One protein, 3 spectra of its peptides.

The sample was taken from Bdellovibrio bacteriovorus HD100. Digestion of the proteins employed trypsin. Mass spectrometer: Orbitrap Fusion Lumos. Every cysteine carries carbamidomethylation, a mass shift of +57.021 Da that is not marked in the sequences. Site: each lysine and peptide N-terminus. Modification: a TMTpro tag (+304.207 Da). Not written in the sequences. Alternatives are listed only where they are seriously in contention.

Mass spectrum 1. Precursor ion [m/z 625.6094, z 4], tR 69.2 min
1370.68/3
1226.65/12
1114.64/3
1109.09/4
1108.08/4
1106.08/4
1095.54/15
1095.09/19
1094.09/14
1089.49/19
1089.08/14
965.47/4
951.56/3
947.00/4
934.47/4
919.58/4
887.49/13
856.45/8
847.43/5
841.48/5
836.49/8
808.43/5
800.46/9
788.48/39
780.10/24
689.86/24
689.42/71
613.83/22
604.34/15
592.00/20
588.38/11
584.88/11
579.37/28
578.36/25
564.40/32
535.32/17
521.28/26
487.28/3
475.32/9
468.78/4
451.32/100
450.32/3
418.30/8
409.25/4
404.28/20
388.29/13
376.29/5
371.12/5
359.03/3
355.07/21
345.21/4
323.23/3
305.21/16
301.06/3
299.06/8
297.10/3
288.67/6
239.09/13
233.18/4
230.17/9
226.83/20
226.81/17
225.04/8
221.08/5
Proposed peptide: RDIQFFDKDFQK - 99%
Fragment matches: 451.32: y1; 841.48: y4; 288.67: b2²⁺; 345.21: b3²⁺; 409.25: b4²⁺; 1226.65: b7; 613.83: b7²⁺; 887.49: b9²⁺; 592.00: b9³⁺; 800.46: b4-NH3; 305.21: whole tag

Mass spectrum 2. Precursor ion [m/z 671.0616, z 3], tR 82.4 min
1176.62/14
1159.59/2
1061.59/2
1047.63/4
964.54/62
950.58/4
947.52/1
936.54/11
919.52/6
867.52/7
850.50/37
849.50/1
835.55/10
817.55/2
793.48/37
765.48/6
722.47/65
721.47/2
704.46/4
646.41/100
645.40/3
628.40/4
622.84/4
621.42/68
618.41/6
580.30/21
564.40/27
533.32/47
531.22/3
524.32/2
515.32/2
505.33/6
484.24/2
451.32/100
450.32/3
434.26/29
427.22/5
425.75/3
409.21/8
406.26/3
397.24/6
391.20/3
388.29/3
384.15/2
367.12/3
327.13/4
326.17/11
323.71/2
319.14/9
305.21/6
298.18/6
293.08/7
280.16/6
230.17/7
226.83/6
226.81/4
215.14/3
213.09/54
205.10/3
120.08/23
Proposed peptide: EVLFGNPDITGIK - 99%
Fragment matches: 451.32: y1; 564.40: y2; 621.42: y3; 722.47: y4; 835.55: y5; 950.58: y6; 1047.63: y7; 524.32: y7²⁺; 434.26: b1; 533.32: b2; 646.41: b3; 793.48: b4; 850.50: b5; 964.54: b6; 1061.59: b7; 1176.62: b8; 704.46: y4-H2O; 817.55: y5-H2O; 515.32: b2-H2O; 628.40: b3-H2O; 1159.59: b8-NH3; 406.26: a1; 505.33: a2; 618.41: a3; 765.48: a4; 936.54: a6; 205.10: int FG; 213.09: int PD; 215.14: int IT; 319.14: int FGN; 326.17: int PDI; 327.13: int NPD; 384.15: int GNPD; 427.22: int PDIT; 484.24: int PDITG; 120.08: Imm-F; 305.21: whole tag

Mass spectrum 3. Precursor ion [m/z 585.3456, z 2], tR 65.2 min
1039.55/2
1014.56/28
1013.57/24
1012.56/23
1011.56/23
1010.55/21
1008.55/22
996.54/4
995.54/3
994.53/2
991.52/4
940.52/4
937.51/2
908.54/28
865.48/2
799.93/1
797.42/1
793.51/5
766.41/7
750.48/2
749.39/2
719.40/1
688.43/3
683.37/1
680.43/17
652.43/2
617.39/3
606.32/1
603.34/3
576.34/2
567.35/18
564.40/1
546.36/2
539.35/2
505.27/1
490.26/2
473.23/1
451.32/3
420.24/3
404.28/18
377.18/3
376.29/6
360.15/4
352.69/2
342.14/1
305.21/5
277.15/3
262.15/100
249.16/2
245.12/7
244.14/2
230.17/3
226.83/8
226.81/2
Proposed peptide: VYLLDSR - 99%
Fragment matches: 262.15: y2; 377.18: y3; 490.26: y4; 603.34: y5; 766.41: y6; 404.28: b1; 567.35: b2; 680.43: b3; 793.51: b4; 908.54: b5; 244.14: y2-H2O; 245.12: y2-NH3; 360.15: y3-NH3; 473.23: y4-NH3; 749.39: y6-NH3; 376.29: a1; 539.35: a2; 652.43: a3; 576.34: p-H2O²⁺; 249.16: int YL-CO; 277.15: int YL; 505.27: int YLLD; 305.21: whole tag

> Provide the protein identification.
Dipeptidyl anminopeptidase (Bd2519, Q6MK90).

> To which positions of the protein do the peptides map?
EVLFGNPDITGIK (37-49), VYLLDSR (246-252), RDIQFFDKDFQK (302-313).

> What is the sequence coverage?
That is 32 of 659 residues, so 5%.